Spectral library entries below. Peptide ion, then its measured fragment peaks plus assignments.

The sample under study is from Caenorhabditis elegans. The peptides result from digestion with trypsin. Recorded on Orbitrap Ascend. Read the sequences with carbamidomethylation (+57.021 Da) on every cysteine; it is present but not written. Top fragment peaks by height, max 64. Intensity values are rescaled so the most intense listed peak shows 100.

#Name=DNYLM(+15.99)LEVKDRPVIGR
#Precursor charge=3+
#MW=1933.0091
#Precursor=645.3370
ProductMz,norm. int. [%],ion
120.081,5,
129.102,5,
136.076,24,imm. Y
143.118,10,
143.476,5,
143.484,5,
175.119,7,y1
185.055,9,
195.040,5,
202.082,7,a2
212.066,7,b2-H2O
213.051,7,b2-NH3
230.077,75,b2
249.160,5,
348.119,5,
349.227,13,y6 2+
365.146,9,a3
376.114,4,b3-NH3
393.140,32,b3
406.739,5,y7 2+
470.788,11,y8 2+
476.937,7,
493.300,5,
506.224,8,b4
514.633,15,y13 3+
520.323,22,y9 2+
541.347,12,y5
547.654,4,
547.990,8,
568.987,31,y14 3+
584.843,33,y10 2+
589.327,4,
589.659,5,
607.002,12,y15 3+
610.660,13,
618.338,17,
619.332,5,
624.011,54,precursor-CH4SO 3+
633.665,5,
636.357,4,
639.341,13,precursor-H2O 3+
639.670,45,precursor-NH3 3+
641.386,62,y11 2+
669.393,5,
669.896,5,
674.390,4,
682.904,77,y12-CH4SO 2+
690.862,5,
697.342,4,b11 2+
697.449,9,y6
706.397,7,y12-NH3 2+
714.903,100,y12 2+
739.446,67,y13-CH4SO 2+
762.441,4,y13-H2O 2+
762.939,6,y13-NH3 2+
771.445,83,y13 2+
776.434,4,
801.938,5,
807.432,5,
820.977,32,y14-CH4SO 2+
852.976,33,y14 2+
883.482,7,
915.486,14,
970.466,5,
//
Confidence: strong